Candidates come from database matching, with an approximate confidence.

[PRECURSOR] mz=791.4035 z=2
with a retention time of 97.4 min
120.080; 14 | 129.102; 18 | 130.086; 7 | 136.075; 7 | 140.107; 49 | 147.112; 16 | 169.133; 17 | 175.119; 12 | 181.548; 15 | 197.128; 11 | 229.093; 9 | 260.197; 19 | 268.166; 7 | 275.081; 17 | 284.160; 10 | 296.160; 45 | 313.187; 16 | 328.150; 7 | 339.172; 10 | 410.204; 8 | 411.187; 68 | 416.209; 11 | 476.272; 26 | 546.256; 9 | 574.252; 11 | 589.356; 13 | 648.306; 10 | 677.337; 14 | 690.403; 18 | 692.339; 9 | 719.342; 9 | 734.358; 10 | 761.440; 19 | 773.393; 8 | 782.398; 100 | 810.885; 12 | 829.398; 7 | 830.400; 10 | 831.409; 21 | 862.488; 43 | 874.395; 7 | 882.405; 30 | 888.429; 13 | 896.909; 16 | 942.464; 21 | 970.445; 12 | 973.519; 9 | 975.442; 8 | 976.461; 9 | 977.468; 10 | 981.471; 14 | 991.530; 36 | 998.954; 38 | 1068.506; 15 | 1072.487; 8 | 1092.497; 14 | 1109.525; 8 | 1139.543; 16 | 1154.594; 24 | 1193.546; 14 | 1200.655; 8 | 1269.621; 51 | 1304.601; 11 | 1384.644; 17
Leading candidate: QK[Propionyl]DYETATLSEIK
Assignment confidence: 0.90
Elemental formula: C69H112N16O26
Cleavages seen: 10 of 12
Protein: Alpha-actinin-1 (ACTN1, P12814)
Residues: 419-431
Residues the ladder does not order: Q1-K2, S10-E11
Fragment matches: [(129.102, "y1-H2O"), (130.086, "y1-NH3"), (136.075, "imm. Y"), (147.112, "y1"), (260.197, "y2"), (296.160, "b2-NH3"), (313.187, "b2"), (410.204, "b3-H2O"), (411.187, "b6 2+"), (476.272, "y4"), (574.252, "b4-NH3"), (589.356, "y5"), (690.403, "y6"), (761.440, "y7"), (782.398, "p-H2O 2+"), (862.488, "y8"), (874.395, "b7-H2O"), (973.519, "y9-H2O"), (975.442, "b8-H2O"), (991.530, "y9"), (1154.594, "y10"), (1269.621, "y11"), (1304.601, "b11-H2O")]

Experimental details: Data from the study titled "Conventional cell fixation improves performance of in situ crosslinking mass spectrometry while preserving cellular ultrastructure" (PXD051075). The study covers Escherichia coli and Homo sapiens. Live, formaldehyde-fixed or fixed+permeabilized A549 cells labeled with 1 mM NHS ester for 30 min, Tris-quenched, formaldehyde reversed by boiling, SP3 cleanup, trypsin digest, C18 ZipTip; nanoLC C18 50 cm, Orbitrap Eclipse DDA stepped HCD. Recorded for this sample: strain: A549; material: cells; treatment: 4% formaldehyde fixation; dose: 1 mM labeling reagent; time: 30 min labeling; medium: Ham's F-12K with 10% FBS. Cleaved with trypsin. Spectra from Orbitrap Eclipse, fragmentation method HCD.